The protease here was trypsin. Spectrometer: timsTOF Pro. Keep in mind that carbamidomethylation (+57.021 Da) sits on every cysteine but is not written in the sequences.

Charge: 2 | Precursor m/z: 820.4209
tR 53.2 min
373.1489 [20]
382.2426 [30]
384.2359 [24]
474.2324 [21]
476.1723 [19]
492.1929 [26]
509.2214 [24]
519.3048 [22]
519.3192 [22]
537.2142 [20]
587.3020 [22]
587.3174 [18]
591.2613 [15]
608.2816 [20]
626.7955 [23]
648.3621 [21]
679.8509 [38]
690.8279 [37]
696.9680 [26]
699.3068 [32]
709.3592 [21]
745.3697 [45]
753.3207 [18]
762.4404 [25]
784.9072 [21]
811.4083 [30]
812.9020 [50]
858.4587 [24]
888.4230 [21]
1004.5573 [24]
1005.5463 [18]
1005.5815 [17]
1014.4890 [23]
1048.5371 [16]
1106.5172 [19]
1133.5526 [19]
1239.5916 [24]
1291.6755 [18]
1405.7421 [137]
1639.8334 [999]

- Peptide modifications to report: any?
  No, none.

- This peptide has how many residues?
  15 amino acid residues.

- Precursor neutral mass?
  1638.827 Da, i.e. (m/z − 1.00728) × 2.

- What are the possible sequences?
  AYNGMVDKLETSAIK, confident

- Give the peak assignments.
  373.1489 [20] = ?
382.2426 [30] = ?
384.2359 [24] = ?
474.2324 [21] = ?
476.1723 [19] = ?
492.1929 [26] = ?
509.2214 [24] = a5
519.3048 [22] = ?
519.3192 [22] = y5
537.2142 [20] = b5
587.3020 [22] = ?
587.3174 [18] = ?
591.2613 [15] = ?
608.2816 [20] = ?
626.7955 [23] = ?
648.3621 [21] = y6
679.8509 [38] = ?
690.8279 [37] = b13^2
696.9680 [26] = ?
699.3068 [32] = ?
709.3592 [21] = ?
745.3697 [45] = ?
753.3207 [18] = ?
762.4404 [25] = ?
784.9072 [21] = y14^2
811.4083 [30] = precursor-H2O^2
812.9020 [50] = ?
858.4587 [24] = ?
888.4230 [21] = ?
1004.5573 [24] = y9
1005.5463 [18] = ?
1005.5815 [17] = ?
1014.4890 [23] = ?
1048.5371 [16] = ?
1106.5172 [19] = ?
1133.5526 [19] = ?
1239.5916 [24] = ?
1291.6755 [18] = y12
1405.7421 [137] = y13
1639.8334 [999] = precursor

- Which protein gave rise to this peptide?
  histidine kinase (SAMN05444388_108115, A0A1M5RET5), residues 242 to 256 (not unique: other genes encoding it, 1).

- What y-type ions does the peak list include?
  y5, y6, y9, y12, y13 and y14.